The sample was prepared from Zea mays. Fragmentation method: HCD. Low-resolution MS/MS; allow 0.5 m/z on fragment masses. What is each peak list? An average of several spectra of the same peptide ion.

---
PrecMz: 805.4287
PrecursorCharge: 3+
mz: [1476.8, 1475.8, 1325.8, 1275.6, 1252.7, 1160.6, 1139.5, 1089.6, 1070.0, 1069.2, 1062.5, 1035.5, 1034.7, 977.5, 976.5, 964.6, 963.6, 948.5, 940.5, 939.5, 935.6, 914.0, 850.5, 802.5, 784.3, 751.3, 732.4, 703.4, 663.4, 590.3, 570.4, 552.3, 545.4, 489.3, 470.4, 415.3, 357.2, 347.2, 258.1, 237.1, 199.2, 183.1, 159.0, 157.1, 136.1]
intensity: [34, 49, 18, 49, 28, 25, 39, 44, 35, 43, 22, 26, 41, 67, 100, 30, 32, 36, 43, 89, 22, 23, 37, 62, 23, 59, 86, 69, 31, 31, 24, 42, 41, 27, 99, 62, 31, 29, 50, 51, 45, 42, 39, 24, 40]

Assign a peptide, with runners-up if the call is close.
FADRLEPFIADTVHVLNESIK (99%)

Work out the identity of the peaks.
- 976.5: b8
- 470.4: y8(2+)
- 939.5: y8
- 732.4: b6
- 703.4: y6
- 977.5: b8 13C
- 802.5: y7
- 415.3: b7(2+)
- 1275.6: b11
- 1475.8: b13
- 1089.6: b9
- 1069.2: b19-H2O(2+)
- 940.5: y8 13C
- 545.4: b9(2+)
- 1034.7: b18(2+)
- 1139.5: y10
- 1476.8: b13 13C
- 590.3: y5
- 663.4: y12(2+)
- 347.2: y3
- 1160.6: b10
- 570.4: y10(2+)
- 784.3: y14-H2O(2+) or y7-H2O
- 1325.8: y12

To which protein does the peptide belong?
Adenylosuccinate synthetase, chloroplastic (PURA, O24578), residues 252 to 272.

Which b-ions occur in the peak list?
b6, b7, b8, b9, b10, b11, b13 and b18.

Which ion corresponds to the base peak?
The m/z 976.5 peak is b8, meaning the first 8 residues (FADRLEPF), charge 1+.

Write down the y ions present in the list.
y3, y5, y6, y7, y8, y10 and y12.